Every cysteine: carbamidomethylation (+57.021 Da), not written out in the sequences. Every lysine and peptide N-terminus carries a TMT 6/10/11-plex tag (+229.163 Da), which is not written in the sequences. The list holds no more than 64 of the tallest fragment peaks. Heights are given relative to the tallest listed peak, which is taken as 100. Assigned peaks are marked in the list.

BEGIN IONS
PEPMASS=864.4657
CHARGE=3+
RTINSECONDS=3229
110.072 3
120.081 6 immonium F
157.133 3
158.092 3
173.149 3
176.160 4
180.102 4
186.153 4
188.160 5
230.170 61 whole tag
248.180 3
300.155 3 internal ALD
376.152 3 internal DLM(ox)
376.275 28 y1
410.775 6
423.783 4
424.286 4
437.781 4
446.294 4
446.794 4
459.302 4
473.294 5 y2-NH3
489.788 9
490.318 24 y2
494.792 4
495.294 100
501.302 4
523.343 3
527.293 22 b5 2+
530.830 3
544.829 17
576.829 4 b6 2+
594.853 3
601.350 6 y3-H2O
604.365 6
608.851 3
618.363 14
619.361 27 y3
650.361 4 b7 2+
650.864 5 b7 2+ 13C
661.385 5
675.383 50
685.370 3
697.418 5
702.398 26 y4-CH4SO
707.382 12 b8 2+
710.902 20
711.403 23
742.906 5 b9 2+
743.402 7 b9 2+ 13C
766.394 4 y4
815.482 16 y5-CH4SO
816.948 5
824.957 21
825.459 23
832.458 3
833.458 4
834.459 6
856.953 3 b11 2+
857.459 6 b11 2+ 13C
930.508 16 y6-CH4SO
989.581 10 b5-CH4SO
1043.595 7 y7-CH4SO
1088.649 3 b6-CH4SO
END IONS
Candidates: {"M(ox)KGFDVFNALDLM(ox)ENK": "99%"}
Precursor mass error: +0.3 ppm | Backbone bonds with an ion: 10 of 15 | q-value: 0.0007 | From protein: Glycylpeptide N-tetradecanoyltransferase 1 (Nmt1, O70310) | Taxon: Mus musculus | Measured neutral mass: 2590.375 Da | Order not shown by the fragments: M1-D5, L10-D11

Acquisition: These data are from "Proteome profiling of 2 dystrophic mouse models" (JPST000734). The sample derives from Mus musculus. Sample conditions: strain: C57BL/6 background; material: tibialis anterior muscle; health: mixed: healthy and Duchenne muscular dystrophy models; multiplexed genotypes: wild type, mdx, mdx52 (3 mice each); fraction: IEF fraction 59. Protease used: trypsin. The peptide ions were fragmented by HCD; the mass spectrometer was Q Exactive.